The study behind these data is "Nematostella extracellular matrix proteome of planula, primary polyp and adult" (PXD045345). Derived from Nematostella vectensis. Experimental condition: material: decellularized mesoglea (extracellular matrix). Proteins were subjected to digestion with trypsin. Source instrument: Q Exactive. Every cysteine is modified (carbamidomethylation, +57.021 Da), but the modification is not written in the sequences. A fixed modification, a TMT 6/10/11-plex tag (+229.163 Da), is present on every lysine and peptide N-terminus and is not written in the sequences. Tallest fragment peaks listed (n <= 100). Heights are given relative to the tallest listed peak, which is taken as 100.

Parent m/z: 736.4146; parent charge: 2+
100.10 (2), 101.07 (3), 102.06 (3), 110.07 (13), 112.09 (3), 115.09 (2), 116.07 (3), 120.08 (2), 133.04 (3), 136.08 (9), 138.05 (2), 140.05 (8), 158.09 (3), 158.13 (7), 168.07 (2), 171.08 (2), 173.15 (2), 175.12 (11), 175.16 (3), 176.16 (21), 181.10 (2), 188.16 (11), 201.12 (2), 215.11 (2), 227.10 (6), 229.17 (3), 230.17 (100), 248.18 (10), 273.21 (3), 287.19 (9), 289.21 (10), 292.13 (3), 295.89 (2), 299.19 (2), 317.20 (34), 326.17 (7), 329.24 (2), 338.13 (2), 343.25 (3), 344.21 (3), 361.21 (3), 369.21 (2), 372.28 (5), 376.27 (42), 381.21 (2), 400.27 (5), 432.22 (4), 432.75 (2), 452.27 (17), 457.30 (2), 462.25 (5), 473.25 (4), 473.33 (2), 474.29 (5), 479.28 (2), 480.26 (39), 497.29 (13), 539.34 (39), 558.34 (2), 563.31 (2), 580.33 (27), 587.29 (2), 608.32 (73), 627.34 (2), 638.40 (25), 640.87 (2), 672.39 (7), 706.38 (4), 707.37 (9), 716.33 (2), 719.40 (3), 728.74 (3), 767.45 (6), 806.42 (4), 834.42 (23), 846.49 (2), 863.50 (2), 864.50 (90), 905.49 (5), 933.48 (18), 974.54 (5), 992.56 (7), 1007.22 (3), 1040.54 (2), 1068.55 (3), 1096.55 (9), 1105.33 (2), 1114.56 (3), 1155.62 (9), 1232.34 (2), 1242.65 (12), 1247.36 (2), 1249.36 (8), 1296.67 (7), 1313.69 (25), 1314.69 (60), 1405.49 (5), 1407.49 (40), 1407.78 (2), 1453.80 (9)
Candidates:
- SYQPEVYK [0.99]
Elemental formula: C63[13C]8H108N12[15N]2O19 | Calculated mass: 1470.8124 Da | Explained intensity: 60% | Cleavages seen: 7 of 7 | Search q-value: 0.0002 | Organism: Nematostella vectensis | Neutral mass: 1470.815 Da
Annotation:
- y1 +K, 376.27
- y2 +Y, 539.34
- y3 +V, 638.40
- y4 +E, 767.45
- y5 +P, 864.50
- y5^2, 432.75
- y6 +Q, 992.56
- y7 +Y, 1155.62
- b1 +S, 317.20
- b2 +Y, 480.26
- b3 +Q, 608.32
- b5 +PE, 834.42
- b6 +V, 933.48
- b7 +Y, 1096.55
- y5-18, 846.49
- y6-18, 974.54
- b2-18, 462.25
- a1, 289.21
- a2, 452.27
- a3, 580.33
- a5, 806.42
- a6, 905.49
- a7, 1068.55
- internal PE, 227.10
- internal YQ, 292.13
- internal PEV, 326.17
- imm(Q), 101.07
- imm(E), 102.06
- imm(Y), 136.08
- cleaved tag, 230.17